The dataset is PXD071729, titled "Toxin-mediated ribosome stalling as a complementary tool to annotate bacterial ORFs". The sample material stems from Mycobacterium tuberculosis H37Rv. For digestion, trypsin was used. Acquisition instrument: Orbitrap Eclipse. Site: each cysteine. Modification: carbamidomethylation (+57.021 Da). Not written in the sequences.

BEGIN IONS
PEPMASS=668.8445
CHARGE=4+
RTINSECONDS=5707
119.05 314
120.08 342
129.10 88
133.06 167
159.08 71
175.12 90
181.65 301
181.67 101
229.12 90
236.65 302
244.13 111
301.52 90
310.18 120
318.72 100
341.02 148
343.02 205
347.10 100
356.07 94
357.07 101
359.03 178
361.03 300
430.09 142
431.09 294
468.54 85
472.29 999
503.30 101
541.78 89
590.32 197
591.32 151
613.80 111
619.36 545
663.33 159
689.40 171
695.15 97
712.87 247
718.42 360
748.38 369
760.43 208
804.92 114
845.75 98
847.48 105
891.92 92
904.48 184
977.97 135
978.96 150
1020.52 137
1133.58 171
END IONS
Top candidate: DKIAESAVMGSHVVALCGEVFPVTR
Reliability: high, 90%
PTMs: only the fixed ones; Calculated monoisotopic mass: 2671.3462 Da; Mass error: +1.0 ppm; Explained intensity: 49%; Backbone bonds with an ion: 11 of 24; Taxon: Mycobacterium tuberculosis; Neutral mass: 2671.349 Da; Order taken from the database: D1-K2, I3-H12, G18-E19, P22-T24
Matched peaks:
120.08  F immonium
159.08  internal-SA
175.12  y1
236.65  y4^2+
244.13  b2
310.18  y5^2+
347.10  internal-CGE
472.29  y4
613.80  b12^2+
619.36  y5
663.33  b13^2+
712.87  b14^2+
718.42  y6
748.38  b15^2+
804.92  b16^2+
904.48  y8
977.97  b19^2+